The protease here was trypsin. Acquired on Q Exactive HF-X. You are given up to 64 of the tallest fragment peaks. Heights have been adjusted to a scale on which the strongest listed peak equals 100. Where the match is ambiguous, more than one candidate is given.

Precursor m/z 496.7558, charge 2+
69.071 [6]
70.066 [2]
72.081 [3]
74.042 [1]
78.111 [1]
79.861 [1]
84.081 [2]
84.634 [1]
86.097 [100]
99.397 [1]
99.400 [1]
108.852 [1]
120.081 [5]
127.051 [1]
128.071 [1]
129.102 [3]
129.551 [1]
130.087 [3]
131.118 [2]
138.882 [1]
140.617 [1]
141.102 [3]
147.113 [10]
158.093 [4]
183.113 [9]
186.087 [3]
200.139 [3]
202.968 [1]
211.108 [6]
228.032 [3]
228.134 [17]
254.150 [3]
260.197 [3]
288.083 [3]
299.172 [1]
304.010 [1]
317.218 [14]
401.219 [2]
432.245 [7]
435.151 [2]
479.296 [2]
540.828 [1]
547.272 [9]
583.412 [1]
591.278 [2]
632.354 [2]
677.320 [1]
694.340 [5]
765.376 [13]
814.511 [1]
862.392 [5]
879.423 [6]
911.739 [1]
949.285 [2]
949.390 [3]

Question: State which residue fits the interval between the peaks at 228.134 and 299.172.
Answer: The difference is 71.038, which corresponds to alanine (A), residue mass 71.037.

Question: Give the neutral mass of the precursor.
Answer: That works out to 991.497 Da: (m/z − 1.00728) × 2.

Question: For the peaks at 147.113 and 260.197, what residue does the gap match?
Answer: The peaks are 113.084 apart, matching leucine or isoleucine (L/I) with residue mass 113.084.

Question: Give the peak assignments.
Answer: y1 +K at 147.113, y2 +L at 260.197, y3 +G at 317.218, y4 +D at 432.245, y5 +D at 547.272, y6 +F at 694.340, y7 +A at 765.376, y8 +N at 879.423, b2 +IN at 228.134, b3 +A at 299.172, y1-H2O at 129.102, y1-NH3 at 130.087, y6-NH3 at 677.320, y8-NH3 at 862.392, b2-NH3 at 211.108, a2 at 200.139, int. NA-CO at 158.093, int. NA at 186.087, int. DDG at 288.083, int. FDDG at 435.151, imm(K-NH3) at 84.081, imm(L/I) at 86.097, imm(F) at 120.081

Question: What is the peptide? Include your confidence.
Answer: {"INAFDDGLK": 0.99}

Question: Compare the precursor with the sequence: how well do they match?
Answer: The expected m/z is 496.7560, making the error -0.4 ppm.